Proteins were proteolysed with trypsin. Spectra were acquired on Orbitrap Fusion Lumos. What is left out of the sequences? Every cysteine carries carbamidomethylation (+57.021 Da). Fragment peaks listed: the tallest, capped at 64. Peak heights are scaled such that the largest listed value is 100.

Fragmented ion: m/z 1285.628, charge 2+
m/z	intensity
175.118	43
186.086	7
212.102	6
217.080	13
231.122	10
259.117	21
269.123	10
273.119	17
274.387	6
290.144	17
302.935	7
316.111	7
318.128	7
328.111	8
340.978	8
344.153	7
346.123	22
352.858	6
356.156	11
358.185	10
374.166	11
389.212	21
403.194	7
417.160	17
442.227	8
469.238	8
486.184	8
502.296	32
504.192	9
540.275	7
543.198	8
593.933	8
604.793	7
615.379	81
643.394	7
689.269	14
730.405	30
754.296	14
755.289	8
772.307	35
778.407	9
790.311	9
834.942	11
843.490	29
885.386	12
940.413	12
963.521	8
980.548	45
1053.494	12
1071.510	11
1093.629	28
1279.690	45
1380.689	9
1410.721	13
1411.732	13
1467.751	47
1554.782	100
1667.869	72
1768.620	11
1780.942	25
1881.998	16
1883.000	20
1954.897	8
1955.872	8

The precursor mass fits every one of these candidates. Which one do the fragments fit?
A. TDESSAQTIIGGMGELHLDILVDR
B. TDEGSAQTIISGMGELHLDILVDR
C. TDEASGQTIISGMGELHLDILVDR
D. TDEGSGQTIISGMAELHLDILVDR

C; TDEASGQTIISGMGELHLDILVDR. Per candidate, the matched b and y ions number 15 for A, 21 for B, 23 for C and 12 for D.

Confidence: very strong
Fragment ions:
175.118,y1
186.086,internal-GQ
217.080,b2
273.119,y2-NH3
290.144,y2
316.111,internal-DEA
318.128,a3
328.111,b3-H2O
344.153,internal-ASGQ
346.123,b3
374.166,internal-SGQT
389.212,y3
417.160,b4
486.184,b5-H2O
502.296,y4
504.192,b5
543.198,b6-H2O
615.379,y5
689.269,b7
730.405,y6
772.307,b8-H2O
790.311,b8
843.490,y7
885.386,b9-H2O
963.521,y8-NH3
980.548,y8
1093.629,y9
1279.690,y11
1410.721,y12
1411.732,y12 isotope
1467.751,y13
1554.782,y14
1667.869,y15
1780.942,y16
1881.998,y17
1883.000,y17 isotope
1955.872,b19